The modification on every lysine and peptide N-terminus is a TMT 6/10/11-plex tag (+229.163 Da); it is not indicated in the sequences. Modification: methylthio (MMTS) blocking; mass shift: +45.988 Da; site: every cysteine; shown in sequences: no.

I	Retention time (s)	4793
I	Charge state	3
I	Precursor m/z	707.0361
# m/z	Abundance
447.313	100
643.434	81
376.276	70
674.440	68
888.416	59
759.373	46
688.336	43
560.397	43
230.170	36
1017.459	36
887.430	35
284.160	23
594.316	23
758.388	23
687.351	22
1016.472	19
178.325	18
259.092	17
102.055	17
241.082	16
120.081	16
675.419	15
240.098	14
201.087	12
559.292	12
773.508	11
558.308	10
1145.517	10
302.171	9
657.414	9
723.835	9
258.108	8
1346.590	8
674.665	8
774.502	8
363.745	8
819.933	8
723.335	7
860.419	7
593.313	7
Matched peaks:
376.276 y1+ +K
447.313 y2+ +A
560.397 y3+ +L
674.440 y4+ +N
773.508 y5+ +V
559.292 b3+ +Q(deam)AE
688.336 b4+ +E
759.373 b5+ +A
888.416 b6+ +E
1017.459 b7+ +E
1145.517 b8+ +Q
1346.590 b10+ +SN
657.414 y4-NH3+
860.419 a6+
201.087 int(AE)
240.098 int(EQ-H2O)
241.082 int(EE-H2O)
258.108 int(EQ)
259.092 int(EE)
102.055 immonium E
230.170 tag ion
Candidate: Q(deam)AEEAEEQSNVNLAK
Conf.: fairly confident
Next best: QAEEAEEQ(deam)SNVNLAK [doubtful]
Same sequence; the site is what is uncertain.
Calculated mass: 2118.0846 Da
Backbone bonds with an ion: 11 of 14
Observed mass: 2118.086 Da

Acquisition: Origin (species): Mus musculus. Sample conditions: strain: C57BL/6J; material: quadriceps muscle; extract: TiO2 phosphopeptide enrichment (acetyl-lysine flow-through); sex: male; mixed groups: young, aged, aged + Corylin, pooled reference. Peptides were produced with trypsin as the protease. Mass spectrometer: Orbitrap Fusion Lumos.